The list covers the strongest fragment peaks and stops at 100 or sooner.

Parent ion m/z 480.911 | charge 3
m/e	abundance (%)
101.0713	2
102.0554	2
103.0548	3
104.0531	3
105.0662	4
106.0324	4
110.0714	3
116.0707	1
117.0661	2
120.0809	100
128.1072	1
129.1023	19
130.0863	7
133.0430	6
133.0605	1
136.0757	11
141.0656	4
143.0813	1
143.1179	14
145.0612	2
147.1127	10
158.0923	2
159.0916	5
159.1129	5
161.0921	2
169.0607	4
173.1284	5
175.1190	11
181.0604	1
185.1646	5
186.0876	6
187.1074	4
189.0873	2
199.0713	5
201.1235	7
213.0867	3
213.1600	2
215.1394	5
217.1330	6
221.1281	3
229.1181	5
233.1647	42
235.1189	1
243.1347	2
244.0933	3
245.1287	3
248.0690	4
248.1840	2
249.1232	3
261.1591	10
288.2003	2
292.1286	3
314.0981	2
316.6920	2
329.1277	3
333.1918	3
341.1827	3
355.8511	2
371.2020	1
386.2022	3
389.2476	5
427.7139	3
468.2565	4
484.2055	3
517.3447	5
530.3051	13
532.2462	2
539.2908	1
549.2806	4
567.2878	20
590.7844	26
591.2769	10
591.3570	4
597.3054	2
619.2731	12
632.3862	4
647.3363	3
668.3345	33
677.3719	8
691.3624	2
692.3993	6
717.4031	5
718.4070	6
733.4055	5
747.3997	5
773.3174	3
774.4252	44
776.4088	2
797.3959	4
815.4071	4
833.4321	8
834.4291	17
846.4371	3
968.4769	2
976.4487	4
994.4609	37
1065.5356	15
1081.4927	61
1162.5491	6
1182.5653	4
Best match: FIVSC[Carbamidomethyl]SDDKTLR [firm]
Mods: carbamidomethylation on C5; Formula: C61H101N17O21S; Calculated mass: 1439.7079 Da; Explained intensity: 47%; Bonds covered: 10 of 11; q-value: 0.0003; Source protein: Lissencephaly-1 homolog (v1g242515, A7S338); Residues: 351-362; Organism: Nematostella vectensis; Residues whose order the peaks leave open: F1-I2
Fragment matches: 120.0809 = imm. F, 133.0430 = imm. C(cam), 158.0923 = y_1-NH3+, 159.1129 = int(VS-CO), 175.1190 = y_1+, 185.1646 = int(IV-CO), 187.1074 = int(VS), 213.1600 = int(IV), 215.1394 = int(TL), 233.1647 = a_2+, 248.0690 = int(SC[Carbamidomethyl]), 261.1591 = b_2+, 288.2003 = y_2+, 316.6920 = y_5++, 389.2476 = y_3+, 517.3447 = y_4+, 532.2462 = y_9-H2O++, 590.7844 = y_10++, 747.3997 = y_6+, 834.4291 = y_7+, 976.4487 = y_8-H2O+, 994.4609 = y_8+, 1081.4927 = y_9+, 1162.5491 = y_10-H2O+

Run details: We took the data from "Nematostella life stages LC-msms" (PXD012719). Organism: Nematostella vectensis. The proteins underwent trypsin digestion. Measured on Q Exactive. The peak lists were processed by MaxQuant, which moves fragments of known charge to their 1+ m/z.